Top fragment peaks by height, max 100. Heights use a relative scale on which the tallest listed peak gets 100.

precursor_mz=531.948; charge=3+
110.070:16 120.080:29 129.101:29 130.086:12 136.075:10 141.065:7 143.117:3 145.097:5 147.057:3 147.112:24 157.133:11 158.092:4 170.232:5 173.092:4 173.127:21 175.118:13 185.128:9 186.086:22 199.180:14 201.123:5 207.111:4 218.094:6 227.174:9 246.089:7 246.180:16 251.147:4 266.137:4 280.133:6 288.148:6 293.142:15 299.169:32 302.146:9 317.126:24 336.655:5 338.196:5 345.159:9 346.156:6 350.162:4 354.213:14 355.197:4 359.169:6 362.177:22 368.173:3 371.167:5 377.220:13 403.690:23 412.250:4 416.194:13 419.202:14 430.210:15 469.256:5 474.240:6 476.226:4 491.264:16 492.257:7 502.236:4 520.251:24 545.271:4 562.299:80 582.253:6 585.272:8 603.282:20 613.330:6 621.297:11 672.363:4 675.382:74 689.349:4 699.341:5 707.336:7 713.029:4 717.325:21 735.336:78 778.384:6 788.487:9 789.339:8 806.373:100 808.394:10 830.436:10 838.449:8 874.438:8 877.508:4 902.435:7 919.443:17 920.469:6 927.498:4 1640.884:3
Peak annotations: immonium H 110.070, y1-H2O+ 129.101, y1-NH3+ 130.086, y1+ 147.112, internal AL-CO 157.133, internal NA-CO 158.092, internal AL 185.128, internal NA 186.086, internal LI-CO 199.180, b2-H2O+ 207.111, internal NM-CO 218.094, internal LI 227.174, internal NM 246.089, y2+ 246.180, internal LH 251.147, internal NAL 299.169, b6-H2O++ 302.146, internal ANM 317.126, y6++ 338.196, b3-NH3+ 345.159, b7-H2O++ 359.169, b3+ 362.177, b7++ 368.173, y3+ 377.220, b8++ 403.690, internal ANMV 416.194, b4+ 419.202, internal IANM 430.210, y4-NH3+ 474.240, y4+ 491.264, a5+ 492.257, b5-H2O+ 502.236, b5+ 520.251, y5-NH3+ 545.271, y5+ 562.299, b6-H2O+ 603.282, b6+ 621.297, y6+ 675.382, b7-H2O+ 717.325, b7+ 735.336, a8+ 778.384, b8-NH3+ 789.339, b8+ 806.373, b9-NH3+ 902.435
Rank 1: (-17.03)-QLHGTTNALIANMVK
Confidence in the match: very high
Other possibilities: nothing close
PTMs: cyclisation to pyroglutamate on the N-terminus | Theoretical neutral mass: 1592.8345 Da | Matched intensity: 73% | Bonds covered: 12 of 14 | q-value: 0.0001

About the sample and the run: Digested with trypsin. The measurements used Orbitrap Exploris 480 as the mass spectrometer and HCD for fragmentation.